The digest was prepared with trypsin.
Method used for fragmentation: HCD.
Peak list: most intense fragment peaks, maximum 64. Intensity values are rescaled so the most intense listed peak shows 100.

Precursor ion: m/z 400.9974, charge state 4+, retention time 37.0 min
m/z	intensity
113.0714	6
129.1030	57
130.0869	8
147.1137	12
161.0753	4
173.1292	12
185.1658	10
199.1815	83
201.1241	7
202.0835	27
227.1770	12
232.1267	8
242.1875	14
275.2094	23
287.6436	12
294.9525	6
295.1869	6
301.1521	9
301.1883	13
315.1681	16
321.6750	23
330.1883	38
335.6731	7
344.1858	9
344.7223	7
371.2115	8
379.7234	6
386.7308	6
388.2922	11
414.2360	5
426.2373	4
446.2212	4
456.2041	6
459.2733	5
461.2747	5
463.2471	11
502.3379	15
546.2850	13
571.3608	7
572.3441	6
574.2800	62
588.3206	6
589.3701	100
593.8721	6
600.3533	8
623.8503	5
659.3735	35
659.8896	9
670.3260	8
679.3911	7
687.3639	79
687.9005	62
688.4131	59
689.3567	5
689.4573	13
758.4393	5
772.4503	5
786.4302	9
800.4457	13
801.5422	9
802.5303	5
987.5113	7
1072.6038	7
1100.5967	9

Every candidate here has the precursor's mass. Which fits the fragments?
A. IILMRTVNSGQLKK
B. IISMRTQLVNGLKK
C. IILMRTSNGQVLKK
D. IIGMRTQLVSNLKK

IIGMRTQLVSNLKK, listed as D. Tally of matched b and y ions: 5 for A, 5 for B, 5 for C and 11 for D.

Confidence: 99%
Fragment matches: 129.1030 = y1-H2O, 130.0869 = y1-NH3, 147.1137 = y1, 199.1815 = a2, 227.1770 = b2, 275.2094 = y2, 295.1869 = y5++, 301.1521 = internal-VSN, 315.1681 = internal-SNL, 344.7223 = y6++, 388.2922 = y3, 414.2360 = internal-LVSN, 446.2212 = internal-GMRT, 502.3379 = y4, 571.3608 = y5-H2O, 572.3441 = y5-NH3, 589.3701 = y5, 593.8721 = y10++, 679.3911 = y12-NH3++, 687.9005 = y12++, 772.4503 = a7, 800.4457 = b7